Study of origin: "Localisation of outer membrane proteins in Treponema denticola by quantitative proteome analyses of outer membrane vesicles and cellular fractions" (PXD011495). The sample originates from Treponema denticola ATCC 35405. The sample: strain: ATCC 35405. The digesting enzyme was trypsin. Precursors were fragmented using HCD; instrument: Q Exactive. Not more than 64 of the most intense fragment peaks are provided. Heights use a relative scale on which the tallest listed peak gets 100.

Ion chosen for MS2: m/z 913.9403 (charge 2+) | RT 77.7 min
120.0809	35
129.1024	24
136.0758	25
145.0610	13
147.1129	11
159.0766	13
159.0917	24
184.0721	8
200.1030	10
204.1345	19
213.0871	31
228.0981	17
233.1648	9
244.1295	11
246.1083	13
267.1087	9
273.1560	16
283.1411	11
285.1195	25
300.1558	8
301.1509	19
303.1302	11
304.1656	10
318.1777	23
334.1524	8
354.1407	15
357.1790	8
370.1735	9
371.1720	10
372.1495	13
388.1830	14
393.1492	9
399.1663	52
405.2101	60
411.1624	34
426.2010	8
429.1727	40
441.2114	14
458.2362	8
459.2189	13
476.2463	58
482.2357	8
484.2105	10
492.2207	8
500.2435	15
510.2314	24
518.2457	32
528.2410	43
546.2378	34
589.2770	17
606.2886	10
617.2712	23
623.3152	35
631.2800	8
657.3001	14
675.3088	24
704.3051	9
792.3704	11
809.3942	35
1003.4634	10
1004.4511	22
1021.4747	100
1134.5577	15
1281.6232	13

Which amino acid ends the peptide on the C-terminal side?
Residue: lysine (K).

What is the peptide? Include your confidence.
SGTGSGVFIPDWFASNGK, near certain, 99%

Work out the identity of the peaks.
147.1129 y1; 204.1345 y2; 318.1777 y3; 405.2101 y4; 476.2463 y5; 623.3152 y6; 809.3942 y7; 1021.4747 y9; 1134.5577 y10; 1281.6232 y11; 145.0610 b2; 246.1083 b3; 303.1302 b4; 129.1024 y1-H2O; 301.1509 y3-NH3; 388.1830 y4-NH3; 458.2362 y5-H2O; 459.2189 y5-NH3; 606.2886 y6-NH3; 792.3704 y7-NH3; 1003.4634 y9-H2O; 1004.4511 y9-NH3; 228.0981 b3-H2O; 285.1195 b4-H2O; 372.1495 b5-H2O; 429.1727 b6-H2O; 528.2410 b7-H2O; 675.3088 b8-H2O; 159.0766 internal-GT; 213.0871 internal-PD; 244.1295 internal-SGV; 304.1656 internal-GVF; 334.1524 internal-WF; 399.1663 internal-PDW; 492.2207 internal-WFAS; 546.2378 internal-PDWF; 617.2712 internal-PDWFA; 704.3051 internal-PDWFAS; 120.0809 imm F; 159.0917 imm W

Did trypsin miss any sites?
Zero.

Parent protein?
Integral membrane protein, YeeE/YedE family (TDE_0151, Q73RD8), residues 166 to 183.